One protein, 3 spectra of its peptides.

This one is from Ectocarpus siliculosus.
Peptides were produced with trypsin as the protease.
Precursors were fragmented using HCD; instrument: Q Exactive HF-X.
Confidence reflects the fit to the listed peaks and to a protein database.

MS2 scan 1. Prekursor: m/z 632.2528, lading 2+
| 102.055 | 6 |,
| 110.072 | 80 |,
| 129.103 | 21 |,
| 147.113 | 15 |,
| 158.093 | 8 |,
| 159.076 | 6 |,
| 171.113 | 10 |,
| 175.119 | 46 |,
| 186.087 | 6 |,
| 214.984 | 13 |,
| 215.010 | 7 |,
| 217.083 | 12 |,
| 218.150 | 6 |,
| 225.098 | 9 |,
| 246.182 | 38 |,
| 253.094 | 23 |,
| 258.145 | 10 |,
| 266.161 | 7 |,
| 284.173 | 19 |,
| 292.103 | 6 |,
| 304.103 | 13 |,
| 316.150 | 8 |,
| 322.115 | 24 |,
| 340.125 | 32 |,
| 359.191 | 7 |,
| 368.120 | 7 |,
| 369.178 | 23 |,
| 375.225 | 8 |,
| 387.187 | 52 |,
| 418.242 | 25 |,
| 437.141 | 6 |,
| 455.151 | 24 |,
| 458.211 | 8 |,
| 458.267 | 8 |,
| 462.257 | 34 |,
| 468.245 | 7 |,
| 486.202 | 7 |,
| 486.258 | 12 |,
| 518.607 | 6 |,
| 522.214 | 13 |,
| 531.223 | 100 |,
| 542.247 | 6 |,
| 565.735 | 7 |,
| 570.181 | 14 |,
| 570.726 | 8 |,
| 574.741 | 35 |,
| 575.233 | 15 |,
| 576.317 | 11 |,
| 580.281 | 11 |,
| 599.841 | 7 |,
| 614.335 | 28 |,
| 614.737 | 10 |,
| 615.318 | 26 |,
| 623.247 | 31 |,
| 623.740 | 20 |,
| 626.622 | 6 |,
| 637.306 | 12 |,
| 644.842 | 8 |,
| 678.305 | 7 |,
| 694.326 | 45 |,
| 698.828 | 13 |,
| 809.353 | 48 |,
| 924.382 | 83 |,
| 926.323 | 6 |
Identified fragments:
- y1 +R, 175.12
- y6, 580.28
- y7 +G, 637.31
- y8 +G, 694.33
- y9 +D, 809.35
- y10 +D, 924.38
- y11^2 +H, 531.22
- y12^2 +S, 574.74
- b3 +DSH, 340.13
- b4 +D, 455.15
- b5 +D, 570.18
- b11, 926.32
- y1-17, 158.09
- y11-18^2, 522.21
- y12-18^2, 565.74
- b3-18, 322.12
- b4-18, 437.14
- parent-18^2, 623.25
- parent-17^2, 623.74
- int(GGA), 186.09
- int(SH), 225.10
- int(HD), 253.09
- int(HDD), 368.12
- H immonium, 110.07
Assignment: DSHDDGGGGGAYR 99%

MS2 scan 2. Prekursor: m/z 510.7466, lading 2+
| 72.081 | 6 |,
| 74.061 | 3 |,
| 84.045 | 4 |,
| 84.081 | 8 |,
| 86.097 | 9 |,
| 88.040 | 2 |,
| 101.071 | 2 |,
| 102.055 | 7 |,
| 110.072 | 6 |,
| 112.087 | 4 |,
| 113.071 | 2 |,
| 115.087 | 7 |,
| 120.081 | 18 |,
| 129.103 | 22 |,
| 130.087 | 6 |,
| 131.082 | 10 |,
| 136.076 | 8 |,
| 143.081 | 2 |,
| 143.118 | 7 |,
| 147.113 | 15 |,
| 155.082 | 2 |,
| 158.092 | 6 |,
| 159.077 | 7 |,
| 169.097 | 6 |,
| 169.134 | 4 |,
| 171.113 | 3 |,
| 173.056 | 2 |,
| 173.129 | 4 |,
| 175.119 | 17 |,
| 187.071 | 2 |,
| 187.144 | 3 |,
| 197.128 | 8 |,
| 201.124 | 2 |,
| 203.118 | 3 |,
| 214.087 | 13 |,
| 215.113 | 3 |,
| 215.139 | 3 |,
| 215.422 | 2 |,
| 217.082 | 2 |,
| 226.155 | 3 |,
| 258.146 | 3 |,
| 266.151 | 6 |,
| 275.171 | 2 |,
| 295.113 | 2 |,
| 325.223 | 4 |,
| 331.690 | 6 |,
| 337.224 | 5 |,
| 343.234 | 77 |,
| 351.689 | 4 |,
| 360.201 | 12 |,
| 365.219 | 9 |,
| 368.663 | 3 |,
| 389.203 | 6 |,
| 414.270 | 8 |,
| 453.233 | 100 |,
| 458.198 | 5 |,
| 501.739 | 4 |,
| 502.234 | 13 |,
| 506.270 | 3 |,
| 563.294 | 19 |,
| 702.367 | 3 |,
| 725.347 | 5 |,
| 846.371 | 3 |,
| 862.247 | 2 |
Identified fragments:
- y1 +R, 175.12
- y5, 563.29
- y6^2 +R, 360.20
- y8^2 +GE, 453.23
- b2 +DG, 173.06
- b4 +ER, 458.20
- b8, 846.37
- y1-17, 158.09
- y2-17, 215.11
- y6-17, 702.37
- y6-17^2, 351.69
- a1, 88.04
- parent-18^2, 501.74
- parent-17^2, 502.23
- E-18 immonium, 84.05
- E immonium, 102.06
- R-17 immonium, 112.09
- F immonium, 120.08
Assignment: DGERPSFGR 99%

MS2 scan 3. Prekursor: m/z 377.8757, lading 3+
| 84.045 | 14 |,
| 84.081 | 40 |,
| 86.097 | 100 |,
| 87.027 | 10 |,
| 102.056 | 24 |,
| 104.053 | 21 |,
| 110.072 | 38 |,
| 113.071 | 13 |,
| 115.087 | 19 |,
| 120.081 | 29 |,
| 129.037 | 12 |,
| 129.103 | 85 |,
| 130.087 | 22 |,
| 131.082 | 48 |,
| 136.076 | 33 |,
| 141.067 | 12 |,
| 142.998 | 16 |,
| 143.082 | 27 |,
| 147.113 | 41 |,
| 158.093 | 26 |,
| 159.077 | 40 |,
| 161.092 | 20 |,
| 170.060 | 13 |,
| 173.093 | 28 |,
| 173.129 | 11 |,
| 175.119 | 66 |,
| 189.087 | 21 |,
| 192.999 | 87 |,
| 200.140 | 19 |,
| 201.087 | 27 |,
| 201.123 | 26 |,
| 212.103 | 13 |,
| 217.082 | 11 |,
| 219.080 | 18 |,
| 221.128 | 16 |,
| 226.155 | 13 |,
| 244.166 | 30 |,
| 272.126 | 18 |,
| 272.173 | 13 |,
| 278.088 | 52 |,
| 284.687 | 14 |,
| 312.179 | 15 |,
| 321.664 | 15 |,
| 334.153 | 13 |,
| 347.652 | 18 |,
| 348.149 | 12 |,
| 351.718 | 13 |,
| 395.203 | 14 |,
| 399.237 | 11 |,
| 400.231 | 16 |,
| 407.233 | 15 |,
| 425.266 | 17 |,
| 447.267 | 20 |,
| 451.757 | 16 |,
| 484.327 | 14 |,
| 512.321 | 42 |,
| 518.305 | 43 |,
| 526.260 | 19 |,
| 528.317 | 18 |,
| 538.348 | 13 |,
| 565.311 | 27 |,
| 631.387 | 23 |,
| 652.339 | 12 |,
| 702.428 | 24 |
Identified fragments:
- y1 +R, 175.12
- y4 +SGK, 447.27
- y5 +A, 518.31
- y6 +L, 631.39
- y7 +A, 702.43
- y7^2, 351.72
- y9^2 +AE, 451.76
- b2 +AS, 159.08
- y1-17, 158.09
- y8-18^2, 407.23
- b2-18, 141.07
- b3-18, 212.10
- a2, 131.08
- int(AAE), 272.13
- E-18 immonium, 84.05
- K-17 immonium, 84.08
- L/I immonium, 86.10
- E immonium, 102.06
Assignment: ASAAEALASGKR 99%

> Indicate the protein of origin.
W2 domain-containing protein (Esi_0163_0043, D7FM33).

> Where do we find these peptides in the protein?
DGERPSFGR (234-242), DSHDDGGGGGAYR (389-401), ASAAEALASGKR (486-497).

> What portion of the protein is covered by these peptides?
Sequence coverage: 34/639 residues, 5%.